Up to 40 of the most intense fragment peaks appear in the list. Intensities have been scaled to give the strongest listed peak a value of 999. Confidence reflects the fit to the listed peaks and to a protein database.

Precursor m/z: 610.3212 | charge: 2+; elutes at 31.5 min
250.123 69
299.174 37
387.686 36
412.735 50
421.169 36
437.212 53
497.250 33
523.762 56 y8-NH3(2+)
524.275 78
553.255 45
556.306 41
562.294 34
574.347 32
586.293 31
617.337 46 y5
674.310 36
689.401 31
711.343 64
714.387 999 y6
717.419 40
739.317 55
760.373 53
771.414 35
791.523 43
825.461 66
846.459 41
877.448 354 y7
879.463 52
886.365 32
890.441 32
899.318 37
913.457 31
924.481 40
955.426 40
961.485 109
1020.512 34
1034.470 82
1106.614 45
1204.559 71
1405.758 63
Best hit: GVWYPQNISR
ID confidence: good
Not ruled out: none in contention
Calculated monoisotopic mass: 1218.6146 Da | Precursor error: +10.9 ppm | Matched intensity: 46% | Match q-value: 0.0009 | Protein: ATPase-like protein (Fjoh_3708, A5FDJ0) | Position in protein: 120-129 | Species: Flavobacterium johnsoniae | Measured neutral mass: 1218.628 Da | Order taken from the database: G1-W3, Q6-R10

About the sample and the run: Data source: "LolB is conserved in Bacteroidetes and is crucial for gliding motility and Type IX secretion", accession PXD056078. Derived from Flavobacterium johnsoniae. Digested with trypsin. Analysis was carried out on timsTOF Pro.